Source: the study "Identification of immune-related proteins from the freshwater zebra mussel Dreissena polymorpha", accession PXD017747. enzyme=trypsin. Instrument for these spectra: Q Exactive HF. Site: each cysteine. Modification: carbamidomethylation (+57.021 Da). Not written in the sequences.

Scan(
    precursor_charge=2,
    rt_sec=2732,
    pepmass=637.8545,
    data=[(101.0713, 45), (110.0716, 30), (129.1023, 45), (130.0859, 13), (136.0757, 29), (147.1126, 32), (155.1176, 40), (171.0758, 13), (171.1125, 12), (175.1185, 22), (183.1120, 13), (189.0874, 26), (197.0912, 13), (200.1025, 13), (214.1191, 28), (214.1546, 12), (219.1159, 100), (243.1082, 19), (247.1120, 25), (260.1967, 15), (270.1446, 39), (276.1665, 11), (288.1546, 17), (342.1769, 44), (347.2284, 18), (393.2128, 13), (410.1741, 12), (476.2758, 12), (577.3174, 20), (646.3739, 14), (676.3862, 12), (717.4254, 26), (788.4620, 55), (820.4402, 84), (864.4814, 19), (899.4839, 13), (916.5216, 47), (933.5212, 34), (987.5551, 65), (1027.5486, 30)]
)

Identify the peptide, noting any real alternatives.
VNQIGSVTESIK, probability 99%

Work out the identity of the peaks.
{"101.07": "immonium Q", "129.10": "y1-H2O", "130.09": "y1-NH3", "147.11": "y1", "197.09": "b2-NH3", "214.12": "b2", "260.20": "y2", "270.14": "SVT-H2O internal", "288.15": "SVT internal", "342.18": "b3", "347.23": "y3", "476.28": "y4", "577.32": "y5", "676.39": "y6", "820.44": "y8", "933.52": "y9"}

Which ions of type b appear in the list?
b2 and b3.